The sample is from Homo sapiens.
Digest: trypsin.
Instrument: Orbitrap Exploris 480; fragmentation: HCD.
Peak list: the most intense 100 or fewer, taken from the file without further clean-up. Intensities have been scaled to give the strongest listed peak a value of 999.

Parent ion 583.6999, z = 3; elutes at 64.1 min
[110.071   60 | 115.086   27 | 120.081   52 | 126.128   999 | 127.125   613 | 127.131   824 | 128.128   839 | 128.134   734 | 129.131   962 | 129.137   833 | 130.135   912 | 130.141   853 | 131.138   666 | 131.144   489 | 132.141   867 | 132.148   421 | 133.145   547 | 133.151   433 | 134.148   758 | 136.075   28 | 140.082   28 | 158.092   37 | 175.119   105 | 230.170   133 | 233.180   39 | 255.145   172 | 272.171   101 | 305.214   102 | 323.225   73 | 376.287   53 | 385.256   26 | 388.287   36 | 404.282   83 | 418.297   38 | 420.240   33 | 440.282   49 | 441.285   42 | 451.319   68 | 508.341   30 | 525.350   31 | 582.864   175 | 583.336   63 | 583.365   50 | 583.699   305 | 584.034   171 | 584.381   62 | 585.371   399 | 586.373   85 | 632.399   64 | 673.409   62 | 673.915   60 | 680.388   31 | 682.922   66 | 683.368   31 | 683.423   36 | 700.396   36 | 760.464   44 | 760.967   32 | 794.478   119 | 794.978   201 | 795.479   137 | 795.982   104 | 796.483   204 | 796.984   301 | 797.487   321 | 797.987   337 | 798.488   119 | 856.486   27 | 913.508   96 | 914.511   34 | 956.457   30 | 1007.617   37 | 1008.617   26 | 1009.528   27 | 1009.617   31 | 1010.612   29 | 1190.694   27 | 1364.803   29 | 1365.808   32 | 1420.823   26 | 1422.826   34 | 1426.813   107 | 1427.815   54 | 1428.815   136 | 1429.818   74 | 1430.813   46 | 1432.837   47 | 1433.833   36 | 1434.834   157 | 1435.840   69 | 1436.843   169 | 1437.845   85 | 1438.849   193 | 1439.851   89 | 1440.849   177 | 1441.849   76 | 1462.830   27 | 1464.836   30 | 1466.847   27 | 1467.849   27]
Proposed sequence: [TMTpro]-VK[TMTpro]GGVDVTLPR
Probability: 0.99
Runners-up: nothing close
Modified residues: a TMTpro tag on the N-terminus and a TMTpro tag on K2
Elemental formula: C66[13C]14H139N17[15N]4O21
Taxon: Homo sapiens
Neutral mass: 1748.078 Da
Stretches of unproven order: G4-V5
Peak assignments:
mz,ion
175.119,y1
272.171,y2
385.256,y3
585.371,y5
700.396,y6
856.486,y8
913.508,y9
673.409,y10²⁺
404.282,b1
525.350,b5²⁺
632.399,b7²⁺
682.922,b8²⁺
158.092,y1-NH3
255.145,y2-NH3
683.368,y6-NH3
376.287,a1
583.699,prec³⁺
305.214,tag ion
126.128,reporter
127.125,reporter
127.131,reporter
128.128,reporter
128.134,reporter
129.131,reporter
129.137,reporter
130.135,reporter
130.141,reporter
131.138,reporter
131.144,reporter
132.141,reporter
132.148,reporter
133.145,reporter
133.151,reporter
134.148,reporter
584.034,prec³⁺ isotope
586.373,y5 isotope
673.915,y10²⁺ isotope
683.423,b8²⁺ isotope
914.511,y9 isotope